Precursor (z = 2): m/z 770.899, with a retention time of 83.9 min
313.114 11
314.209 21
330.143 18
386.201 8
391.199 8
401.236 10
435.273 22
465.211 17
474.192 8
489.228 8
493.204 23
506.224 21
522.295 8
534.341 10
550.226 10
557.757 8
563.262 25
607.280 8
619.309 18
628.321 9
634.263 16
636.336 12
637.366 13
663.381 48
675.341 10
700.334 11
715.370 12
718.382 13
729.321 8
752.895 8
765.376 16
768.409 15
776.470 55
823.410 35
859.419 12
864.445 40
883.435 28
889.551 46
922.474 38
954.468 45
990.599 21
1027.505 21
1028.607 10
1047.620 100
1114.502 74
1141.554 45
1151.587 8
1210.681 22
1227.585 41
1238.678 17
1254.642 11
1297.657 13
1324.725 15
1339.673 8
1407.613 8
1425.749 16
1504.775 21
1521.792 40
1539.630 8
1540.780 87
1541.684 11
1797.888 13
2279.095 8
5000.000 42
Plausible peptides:
- SLLLC(+57.02)ADMLTFTR | 99%
Mods: carbamidomethylation on C5 | Elemental formula: C67H113N17O20S2 | Backbone bonds with an ion: 6 of 12 | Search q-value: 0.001 | Precursor neutral mass: 1539.783 Da | Stretches of unproven order: S1-L3, L9-R13
Fragment assignments: {"314.209": "b3", "557.757": "y9(2+)", "637.366": "y5", "718.382": "y12-H2O(2+)", "768.409": "y6", "883.435": "y7", "954.468": "y8", "1114.502": "y9", "1227.585": "y10", "1540.780": "precursor"}
Further peaks fit a co-eluting peptide: TNNYGTLIEVFIR/2 at m/z 770.41, with b3 330.143, y3 435.273, b4 493.204, y4 534.341, b5 550.226, y5 663.381, y6 776.470, y7 889.551, y8 990.599, y9 1047.620, y10 1210.681, y11 1324.725

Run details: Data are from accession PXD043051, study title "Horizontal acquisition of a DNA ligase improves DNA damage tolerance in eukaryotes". This one is from Adineta vaga. Recorded for this sample: material: whole animal soluble protein extract. Proteins were subjected to digestion with trypsin. Acquisition instrument: timsTOF Pro.